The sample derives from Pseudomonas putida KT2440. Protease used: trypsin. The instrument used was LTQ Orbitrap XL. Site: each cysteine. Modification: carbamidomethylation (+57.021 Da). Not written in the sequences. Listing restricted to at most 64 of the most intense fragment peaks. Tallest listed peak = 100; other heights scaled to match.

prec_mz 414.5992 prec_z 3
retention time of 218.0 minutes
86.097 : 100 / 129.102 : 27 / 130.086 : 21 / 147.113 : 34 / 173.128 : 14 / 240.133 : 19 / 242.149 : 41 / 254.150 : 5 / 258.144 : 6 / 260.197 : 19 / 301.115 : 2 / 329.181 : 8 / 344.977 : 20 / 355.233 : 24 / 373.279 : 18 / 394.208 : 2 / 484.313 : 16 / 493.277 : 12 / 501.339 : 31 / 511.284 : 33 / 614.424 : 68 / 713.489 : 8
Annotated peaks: L/I immonium = 86.097, a2+ = 129.102, y1-NH3+ = 130.086, y1+ = 147.113, b3-H2O+ = 240.133, LQ internal = 242.149, b3+ = 258.144, y2+ = 260.197, GTVA internal = 329.181, LQL internal = 355.233, y3+ = 373.279, y4-NH3+ = 484.313, y4+ = 501.339, b6-H2O+ = 511.284, y5+ = 614.424, y6+ = 713.489
Peptide candidates:
1) VGTVATVLQLLK (prob. 99%)
PTMs: none | Chemical formula: C57H104N14O16 | Calculated monoisotopic mass: 1240.7755 Da | Precursor error: +0.2 ppm | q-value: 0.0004 | Source protein: Lon protease (lon-II, Q88KI8) | Organism: Pseudomonas putida | Neutral mass: 1240.776 Da